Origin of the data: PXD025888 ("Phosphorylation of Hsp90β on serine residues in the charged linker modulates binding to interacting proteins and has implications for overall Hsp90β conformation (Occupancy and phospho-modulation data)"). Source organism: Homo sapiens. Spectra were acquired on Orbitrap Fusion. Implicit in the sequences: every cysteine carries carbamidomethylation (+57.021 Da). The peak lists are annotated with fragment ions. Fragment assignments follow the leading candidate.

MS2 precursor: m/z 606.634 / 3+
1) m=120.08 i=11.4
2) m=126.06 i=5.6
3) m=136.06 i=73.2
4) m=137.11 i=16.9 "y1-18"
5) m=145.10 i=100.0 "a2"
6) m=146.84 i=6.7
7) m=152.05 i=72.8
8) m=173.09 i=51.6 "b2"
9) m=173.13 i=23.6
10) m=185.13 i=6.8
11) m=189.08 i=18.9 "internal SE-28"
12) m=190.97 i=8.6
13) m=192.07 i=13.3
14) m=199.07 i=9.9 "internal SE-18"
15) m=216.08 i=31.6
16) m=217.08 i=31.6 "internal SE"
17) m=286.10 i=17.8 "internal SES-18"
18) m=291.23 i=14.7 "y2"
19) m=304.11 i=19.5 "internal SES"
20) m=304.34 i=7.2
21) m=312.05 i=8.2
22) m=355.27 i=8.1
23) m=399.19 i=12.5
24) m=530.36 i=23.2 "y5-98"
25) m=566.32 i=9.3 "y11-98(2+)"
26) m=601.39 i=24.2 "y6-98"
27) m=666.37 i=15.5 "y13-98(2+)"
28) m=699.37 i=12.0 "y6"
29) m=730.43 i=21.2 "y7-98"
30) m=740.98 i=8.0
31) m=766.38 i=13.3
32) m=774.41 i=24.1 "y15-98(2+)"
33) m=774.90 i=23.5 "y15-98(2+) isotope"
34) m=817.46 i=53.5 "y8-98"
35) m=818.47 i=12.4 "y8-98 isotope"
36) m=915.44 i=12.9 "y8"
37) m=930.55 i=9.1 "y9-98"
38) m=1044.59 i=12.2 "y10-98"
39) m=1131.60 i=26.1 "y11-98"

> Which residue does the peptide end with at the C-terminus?
Lysine, i.e. K.

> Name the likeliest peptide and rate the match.
#1 TASESISNLSEAGS(+79.97)IK(+8.01)K(+8.01): firm

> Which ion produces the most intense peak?
The ion a2 accounts for m/z 145.10: the first 2 residues (TA), charge 1+, minus CO.

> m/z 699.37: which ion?
Peak at m/z 699.37, assigned y6: the last 6 residues (AGSIKK), charge 1+.